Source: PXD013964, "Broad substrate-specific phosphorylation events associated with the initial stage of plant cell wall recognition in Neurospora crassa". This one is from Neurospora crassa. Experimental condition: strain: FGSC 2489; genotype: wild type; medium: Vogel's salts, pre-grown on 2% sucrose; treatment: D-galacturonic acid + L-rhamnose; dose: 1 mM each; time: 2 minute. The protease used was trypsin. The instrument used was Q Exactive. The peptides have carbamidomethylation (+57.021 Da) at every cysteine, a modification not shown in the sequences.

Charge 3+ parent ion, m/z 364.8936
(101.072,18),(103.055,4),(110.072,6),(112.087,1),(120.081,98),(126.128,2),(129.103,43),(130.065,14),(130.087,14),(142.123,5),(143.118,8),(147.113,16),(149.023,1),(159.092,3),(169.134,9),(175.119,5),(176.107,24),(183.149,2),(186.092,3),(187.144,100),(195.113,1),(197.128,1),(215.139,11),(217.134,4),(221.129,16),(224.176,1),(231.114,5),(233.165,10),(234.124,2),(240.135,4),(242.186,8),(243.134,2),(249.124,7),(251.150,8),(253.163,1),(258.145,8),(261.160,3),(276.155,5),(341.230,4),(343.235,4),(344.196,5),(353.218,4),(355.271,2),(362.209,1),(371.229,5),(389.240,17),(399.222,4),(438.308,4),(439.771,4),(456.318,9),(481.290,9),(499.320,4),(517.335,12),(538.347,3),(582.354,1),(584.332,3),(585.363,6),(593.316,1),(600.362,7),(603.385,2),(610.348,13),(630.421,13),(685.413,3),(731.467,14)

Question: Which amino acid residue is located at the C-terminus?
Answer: It is lysine (K).

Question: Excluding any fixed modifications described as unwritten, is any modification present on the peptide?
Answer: Negative.

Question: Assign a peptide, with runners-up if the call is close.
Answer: TLFTLKLEK
Assignment confidence: 0.99
Alternative assignments: none in contention

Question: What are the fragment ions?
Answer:
* 120.081 = F immonium
* 129.103 = y1-18
* 130.087 = y1-17
* 147.113 = y1
* 187.144 = a2
* 197.128 = b2-18
* 215.139 = b2
* 221.129 = int. FT-28
* 231.114 = int. FT-18
* 233.165 = int. LF-28
* 242.186 = int. LK
* 243.134 = int. LE
* 249.124 = int. FT
* 258.145 = y2-18
* 261.160 = int. LF
* 276.155 = y2
* 343.235 = int. TLK
* 344.196 = b3-18
* 355.271 = int. LKL
* 362.209 = b3
* 371.229 = y3-18
* 389.240 = y3
* 439.771 = y7^2
* 456.318 = int. TLKL
* 499.320 = y4-18
* 517.335 = y4
* 630.421 = y5
* 731.467 = y6

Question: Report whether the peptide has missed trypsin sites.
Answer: The enzyme failed to cut after K6, giving a count of 1.

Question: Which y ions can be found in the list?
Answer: y1, y2, y3, y4, y5, y6 and y7.

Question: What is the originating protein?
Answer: Large ribosomal subunit protein bL12m (mrpl12, Q7RYV0), residues 107 to 115.

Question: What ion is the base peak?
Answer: m/z 187.144 is identified as a2, representing the first 2 residues (TL), charge 1+, minus CO.